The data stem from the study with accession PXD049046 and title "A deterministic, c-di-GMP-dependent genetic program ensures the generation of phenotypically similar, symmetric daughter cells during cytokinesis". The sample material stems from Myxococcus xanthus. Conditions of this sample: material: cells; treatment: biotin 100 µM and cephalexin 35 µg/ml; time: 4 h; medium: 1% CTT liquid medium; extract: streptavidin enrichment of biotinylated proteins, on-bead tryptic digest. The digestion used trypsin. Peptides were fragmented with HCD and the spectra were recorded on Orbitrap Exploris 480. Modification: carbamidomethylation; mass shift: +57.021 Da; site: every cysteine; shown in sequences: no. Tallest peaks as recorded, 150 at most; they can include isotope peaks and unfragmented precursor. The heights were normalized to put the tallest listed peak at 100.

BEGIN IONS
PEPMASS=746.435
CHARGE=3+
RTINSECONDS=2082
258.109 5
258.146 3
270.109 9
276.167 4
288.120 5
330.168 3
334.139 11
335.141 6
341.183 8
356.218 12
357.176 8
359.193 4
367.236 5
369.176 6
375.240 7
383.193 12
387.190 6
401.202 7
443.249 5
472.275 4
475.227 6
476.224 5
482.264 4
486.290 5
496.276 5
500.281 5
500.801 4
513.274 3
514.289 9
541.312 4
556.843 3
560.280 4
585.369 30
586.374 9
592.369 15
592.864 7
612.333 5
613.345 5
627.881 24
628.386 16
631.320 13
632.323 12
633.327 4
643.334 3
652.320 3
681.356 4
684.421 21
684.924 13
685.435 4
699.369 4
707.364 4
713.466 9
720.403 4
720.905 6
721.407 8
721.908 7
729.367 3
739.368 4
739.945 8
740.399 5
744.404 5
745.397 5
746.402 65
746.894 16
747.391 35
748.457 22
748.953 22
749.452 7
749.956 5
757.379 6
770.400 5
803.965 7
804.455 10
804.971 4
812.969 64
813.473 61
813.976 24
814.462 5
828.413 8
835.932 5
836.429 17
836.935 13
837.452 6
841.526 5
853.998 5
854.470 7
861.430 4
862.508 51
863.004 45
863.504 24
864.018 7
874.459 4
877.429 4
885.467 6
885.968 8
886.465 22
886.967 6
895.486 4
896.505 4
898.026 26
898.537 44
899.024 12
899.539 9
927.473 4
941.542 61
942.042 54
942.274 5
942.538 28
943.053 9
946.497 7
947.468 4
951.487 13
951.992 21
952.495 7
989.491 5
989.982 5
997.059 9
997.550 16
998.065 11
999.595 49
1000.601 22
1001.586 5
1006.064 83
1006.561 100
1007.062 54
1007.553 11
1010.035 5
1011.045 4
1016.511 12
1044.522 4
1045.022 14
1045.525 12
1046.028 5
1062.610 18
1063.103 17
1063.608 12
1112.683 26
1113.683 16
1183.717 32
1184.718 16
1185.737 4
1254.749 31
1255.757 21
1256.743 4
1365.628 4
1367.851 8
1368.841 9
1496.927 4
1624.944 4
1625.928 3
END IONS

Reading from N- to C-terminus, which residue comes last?
Arginine, written R.

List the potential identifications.
ILESAVEQLAAITGQKPIVTR
P(correct): 99%

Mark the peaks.
276.17 y2, 375.24 y3, 585.37 y5, 713.47 y6, 841.53 y7, 898.54 y8, 999.60 y9, 1112.68 y10, 556.84 y10^2+, 1183.72 y11, 592.37 y11^2+, 1254.75 y12, 627.88 y12^2+, 1367.85 y13, 684.42 y13^2+, 748.46 y14^2+, 1624.94 y15, 812.97 y15^2+, 862.51 y16^2+, 898.03 y17^2+, 941.54 y18^2+, 1006.06 y19^2+, 1062.61 y20^2+, 356.22 b3, 443.25 b4, 514.29 b5, 739.95 y14-17^2+, 803.97 y15-18^2+, 804.46 y15-17^2+, 854.00 y16-17^2+, 997.06 y19-18^2+, 997.55 y19-17^2+, 496.28 b5-18, 486.29 a5, 258.11 internal-EQ, 258.15 internal-SAV, 270.11 internal-ESA-18, 288.12 internal-ESA, 330.17 internal-LES, 357.18 internal-VEQ, 387.19 internal-ESAV, 401.20 internal-LESA, 586.37 y5 M+1, 628.39 y12^2+ M+1, 684.92 y13^2+ M+1, 748.95 y14^2+ M+1, 749.45 y14^2+ M+2, 749.96 y14^2+ M+3, 813.47 y15^2+ M+1, 813.98 y15^2+ M+2, 863.00 y16^2+ M+1, 863.50 y16^2+ M+2, 899.54 y8 M+1, 942.04 y18^2+ M+1, 942.54 y18^2+ M+2, 1000.60 y9 M+1, 1006.56 y19^2+ M+1, 1007.06 y19^2+ M+2, 1063.10 y20^2+ M+1, 1063.61 y20^2+ M+2, 1113.68 y10 M+1, 1184.72 y11 M+1, 1255.76 y12 M+1
Probable second peptide in the scan: FGEMVDDLRGGLAQLGVGAGDR [z=3] - 334.14 b3, 475.23 y5, 631.32 y7, 744.40 y8